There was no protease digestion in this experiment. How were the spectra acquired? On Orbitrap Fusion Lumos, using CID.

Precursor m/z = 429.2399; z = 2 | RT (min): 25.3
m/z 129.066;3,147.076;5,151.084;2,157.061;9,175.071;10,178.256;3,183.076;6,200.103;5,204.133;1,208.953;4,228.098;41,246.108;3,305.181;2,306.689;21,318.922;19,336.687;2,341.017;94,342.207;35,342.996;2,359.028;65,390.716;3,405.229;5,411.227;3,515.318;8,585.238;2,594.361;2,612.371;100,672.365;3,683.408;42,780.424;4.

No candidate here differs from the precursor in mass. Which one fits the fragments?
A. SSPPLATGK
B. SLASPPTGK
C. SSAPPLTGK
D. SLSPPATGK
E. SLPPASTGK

Answer: C

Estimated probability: 99%
Annotated peaks:
y6 612.371
y7 683.408
b3-H2O 228.098
y7^2 342.207
y6^2 306.689
b2 175.071
b2-H2O 157.061
y5 515.318
a2 147.076
b3 246.108
y6-H2O 594.361
y3 305.181
y2 204.133